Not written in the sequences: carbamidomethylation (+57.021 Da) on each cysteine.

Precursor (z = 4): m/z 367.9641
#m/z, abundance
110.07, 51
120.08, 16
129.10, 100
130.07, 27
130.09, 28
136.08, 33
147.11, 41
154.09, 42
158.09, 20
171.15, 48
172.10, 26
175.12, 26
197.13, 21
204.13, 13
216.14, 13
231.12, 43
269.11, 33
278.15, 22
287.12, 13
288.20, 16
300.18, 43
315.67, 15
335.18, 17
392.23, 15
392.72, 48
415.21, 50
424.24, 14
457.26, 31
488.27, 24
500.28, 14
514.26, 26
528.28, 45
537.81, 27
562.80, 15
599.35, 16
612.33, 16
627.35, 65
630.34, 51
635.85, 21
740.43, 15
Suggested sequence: VVERELISKHMK [secure]
Monoisotopic mass: 1467.8232 Da; Precursor error: +2.8 ppm; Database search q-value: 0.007; Observed mass: 1467.827 Da; Order not shown by the fragments: E3-I7, S8-K9
Labelled peaks: immonium H = 110.07, y1-H2O+ = 129.10, y1-NH3+ = 130.09, y1+ = 147.11, a2+ = 171.15, y2+ = 278.15, y5++ = 315.67, y3+ = 415.21, y10+++ = 424.24, y11+++ = 457.26, internal VERE = 514.26, internal EREL = 528.28, y5-H2O+ = 612.33, y5+ = 630.34, y10++ = 635.85

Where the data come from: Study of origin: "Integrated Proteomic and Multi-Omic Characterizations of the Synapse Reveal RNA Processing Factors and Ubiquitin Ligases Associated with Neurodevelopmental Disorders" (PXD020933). The study's record names Homo sapiens and Mus musculus. PSD fractionation (sucrose/Triton/deoxycholate) or antibody immunoprecipitation from cortex lysate; SDS-PAGE, gel slices trypsin-digested, peptides extracted, stage-tip desalting; nanoLC (EASY-nLC1200) on Q Exactive Plus Orbitrap. Conditions of this sample: material: cortex; genotype: wild type; treatment: immunoprecipitation with anti-CUL3; time: adult; extract: immunoprecipitate. The proteins were cleaved with trypsin. Fragmentation was carried out by HCD.